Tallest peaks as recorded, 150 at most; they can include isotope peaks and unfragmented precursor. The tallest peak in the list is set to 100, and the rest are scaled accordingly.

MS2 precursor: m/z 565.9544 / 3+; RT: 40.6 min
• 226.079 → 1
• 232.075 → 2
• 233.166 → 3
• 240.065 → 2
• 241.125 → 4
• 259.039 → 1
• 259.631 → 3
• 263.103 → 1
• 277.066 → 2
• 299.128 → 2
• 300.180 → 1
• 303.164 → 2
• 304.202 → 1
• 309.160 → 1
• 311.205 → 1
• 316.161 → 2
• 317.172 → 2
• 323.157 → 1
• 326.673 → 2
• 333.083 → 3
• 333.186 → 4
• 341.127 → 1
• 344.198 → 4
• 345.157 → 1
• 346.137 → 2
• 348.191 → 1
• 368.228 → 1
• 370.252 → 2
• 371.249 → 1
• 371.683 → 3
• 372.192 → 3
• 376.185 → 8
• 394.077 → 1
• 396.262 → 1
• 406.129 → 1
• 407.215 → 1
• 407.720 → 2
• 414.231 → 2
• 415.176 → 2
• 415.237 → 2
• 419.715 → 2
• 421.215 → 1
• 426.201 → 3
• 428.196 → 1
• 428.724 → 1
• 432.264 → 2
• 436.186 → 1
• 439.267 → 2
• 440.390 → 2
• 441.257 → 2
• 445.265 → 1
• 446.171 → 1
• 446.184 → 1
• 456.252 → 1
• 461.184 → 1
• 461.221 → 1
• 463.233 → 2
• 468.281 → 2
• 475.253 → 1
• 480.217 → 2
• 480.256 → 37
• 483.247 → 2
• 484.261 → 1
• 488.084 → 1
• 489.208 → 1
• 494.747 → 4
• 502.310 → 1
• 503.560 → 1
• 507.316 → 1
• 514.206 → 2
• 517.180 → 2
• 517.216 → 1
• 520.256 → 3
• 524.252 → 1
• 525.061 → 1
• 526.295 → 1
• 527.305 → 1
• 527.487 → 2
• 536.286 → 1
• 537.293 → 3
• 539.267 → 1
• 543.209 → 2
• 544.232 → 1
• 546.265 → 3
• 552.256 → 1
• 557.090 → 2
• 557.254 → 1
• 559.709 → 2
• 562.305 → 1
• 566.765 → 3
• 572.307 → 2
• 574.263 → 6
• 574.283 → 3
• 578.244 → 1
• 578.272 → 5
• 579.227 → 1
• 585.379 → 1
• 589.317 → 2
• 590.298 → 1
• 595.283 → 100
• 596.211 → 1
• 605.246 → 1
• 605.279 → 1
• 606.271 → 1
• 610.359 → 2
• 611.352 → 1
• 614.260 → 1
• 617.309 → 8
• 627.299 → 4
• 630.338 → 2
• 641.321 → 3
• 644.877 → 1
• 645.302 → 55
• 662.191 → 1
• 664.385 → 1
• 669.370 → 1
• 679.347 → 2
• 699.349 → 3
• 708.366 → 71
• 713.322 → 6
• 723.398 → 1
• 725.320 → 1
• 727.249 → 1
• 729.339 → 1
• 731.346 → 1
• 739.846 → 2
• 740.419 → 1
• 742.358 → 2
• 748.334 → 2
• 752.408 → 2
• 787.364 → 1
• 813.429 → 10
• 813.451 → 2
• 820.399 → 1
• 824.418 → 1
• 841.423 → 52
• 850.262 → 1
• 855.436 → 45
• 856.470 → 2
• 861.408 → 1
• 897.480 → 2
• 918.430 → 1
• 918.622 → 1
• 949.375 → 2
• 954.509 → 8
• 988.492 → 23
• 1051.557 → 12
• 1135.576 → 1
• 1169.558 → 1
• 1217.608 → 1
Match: KLGDC[+57.0215]APVFLDFTRG
P(correct): 99%
Monoisotopic mass: 1694.8450 Da; Share of listed intensity explained: 71%; Bond coverage: 9 of 14; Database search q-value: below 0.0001; Protein's organism: Caulobacter vibrioides; Observed mass: 1694.841 Da
Assigned peaks: 333.186 -> y3+ +TRG, 480.256 -> y4+ +F, 595.283 -> y5+ +D, 708.366 -> y6+ +L, 855.436 -> y7+ +F, 954.509 -> y8+ +V, 1051.557 -> y9+ +P, 414.231 -> b4+, 574.263 -> b5+ +C[+57.0215], 645.302 -> b6+ +A, 323.157 -> b6++, 742.358 -> b7+ +P, 371.683 -> b7++, 841.423 -> b8+ +V, 421.215 -> b8++, 988.492 -> b9+ +F, 494.747 -> b9++, 316.161 -> y3-NH3+, 463.233 -> y4-NH3+, 627.299 -> b6-H2O+, 725.320 -> b7-NH3+, 617.309 -> a6+, 813.429 -> a8+, 232.075 -> int. C[+57.0215]A, 263.103 -> int. DF, 333.083 -> int. GDC[+57.0215], 344.198 -> int. PVF, 376.185 -> int. FLD, 415.237 -> int. APVF, 428.196 -> int. C[+57.0215]APV, 446.171 -> int. LGDC[+57.0215], 475.253 -> int. VFLD, 572.307 -> int. PVFLD

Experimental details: Sample origin: Caulobacter vibrioides NA1000. Conditions of this sample: strain: NA1000; material: whole cells. The digestion used trypsin. Mass spectrometer: timsTOF Pro.